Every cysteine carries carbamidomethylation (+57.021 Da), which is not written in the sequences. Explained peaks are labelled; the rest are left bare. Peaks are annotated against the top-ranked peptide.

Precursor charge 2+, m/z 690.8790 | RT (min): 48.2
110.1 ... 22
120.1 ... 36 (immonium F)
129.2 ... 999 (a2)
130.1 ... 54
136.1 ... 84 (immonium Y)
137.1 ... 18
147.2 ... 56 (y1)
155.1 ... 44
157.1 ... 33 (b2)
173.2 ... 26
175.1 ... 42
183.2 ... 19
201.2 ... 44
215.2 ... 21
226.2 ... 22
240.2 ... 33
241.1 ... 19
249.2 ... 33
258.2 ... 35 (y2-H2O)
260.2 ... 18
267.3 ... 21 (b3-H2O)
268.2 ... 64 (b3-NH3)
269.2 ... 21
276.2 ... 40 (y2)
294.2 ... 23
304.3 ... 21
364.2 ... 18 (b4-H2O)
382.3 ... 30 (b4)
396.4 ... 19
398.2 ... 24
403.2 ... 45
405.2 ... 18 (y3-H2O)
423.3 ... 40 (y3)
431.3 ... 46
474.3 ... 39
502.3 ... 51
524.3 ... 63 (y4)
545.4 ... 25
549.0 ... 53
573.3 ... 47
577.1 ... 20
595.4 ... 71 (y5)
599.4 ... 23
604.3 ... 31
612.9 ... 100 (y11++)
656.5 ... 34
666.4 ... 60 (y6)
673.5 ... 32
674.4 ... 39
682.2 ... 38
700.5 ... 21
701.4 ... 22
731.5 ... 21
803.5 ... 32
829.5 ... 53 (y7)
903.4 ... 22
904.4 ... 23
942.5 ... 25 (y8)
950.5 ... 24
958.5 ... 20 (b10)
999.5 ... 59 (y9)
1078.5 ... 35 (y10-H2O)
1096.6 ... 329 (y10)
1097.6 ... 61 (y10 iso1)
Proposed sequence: GVKPGLYAATFEK
Confidence: 99%
PTMs: none
Elemental formula: C65H101N15O18
Monoisotopic mass: 1379.7449 Da
Share of listed intensity explained: 66%
Source protein: Uncharacterized protein (SPN3US_0263, G5DF06)
Measured neutral mass: 1379.743 Da

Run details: The sample under study is from Salmonella phage SPN3US. Sample conditions: material: cells; medium: M9CA medium with glucose. Protease used: trypsin. Mass spectrometer: Orbitrap Fusion Lumos. Fragments were measured at unit resolution, so match them within 0.5 m/z.